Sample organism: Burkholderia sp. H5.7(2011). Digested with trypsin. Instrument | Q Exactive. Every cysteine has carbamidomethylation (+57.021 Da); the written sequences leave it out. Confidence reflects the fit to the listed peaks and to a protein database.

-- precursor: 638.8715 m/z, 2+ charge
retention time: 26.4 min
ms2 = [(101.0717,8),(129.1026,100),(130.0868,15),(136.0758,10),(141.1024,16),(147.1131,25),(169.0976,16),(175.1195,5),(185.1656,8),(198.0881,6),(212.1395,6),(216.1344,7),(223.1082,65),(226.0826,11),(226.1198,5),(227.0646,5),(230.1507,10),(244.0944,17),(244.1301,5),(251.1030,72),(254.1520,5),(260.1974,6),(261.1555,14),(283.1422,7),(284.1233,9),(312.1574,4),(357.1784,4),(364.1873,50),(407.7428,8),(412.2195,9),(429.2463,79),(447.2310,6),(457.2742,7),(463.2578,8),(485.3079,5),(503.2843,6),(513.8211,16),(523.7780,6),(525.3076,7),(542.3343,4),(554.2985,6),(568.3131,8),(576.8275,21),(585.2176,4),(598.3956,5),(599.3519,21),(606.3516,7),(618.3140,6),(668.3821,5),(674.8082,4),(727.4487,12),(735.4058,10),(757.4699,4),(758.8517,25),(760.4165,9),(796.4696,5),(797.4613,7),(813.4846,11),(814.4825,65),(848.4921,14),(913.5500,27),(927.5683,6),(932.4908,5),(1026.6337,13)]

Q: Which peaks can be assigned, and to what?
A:
y1-H2O 129.10
y1-NH3 130.09
immonium Y 136.08
int PA-CO 141.10
y1 147.11
int PA 169.10
int SK 216.13
a2 223.11
y2-NH3 244.13
b2 251.10
y2 261.16
int PAN 283.14
b3 364.19
y8^2 407.74
y4-NH3 412.22
y4 429.25
y9^2 457.27
b4 463.26
y10^2 513.82
y5-NH3 525.31
y5 542.33
y6 599.35
y7 727.45
b7 735.41
y8-H2O 796.47
y8-NH3 797.46
y8 814.48
b8 848.49
y9 913.55
y10 1026.63

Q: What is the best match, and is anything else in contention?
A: SYLVSKGIPANK, 99%

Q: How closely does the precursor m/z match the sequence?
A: Computed m/z 638.8666, giving +7.6 ppm error.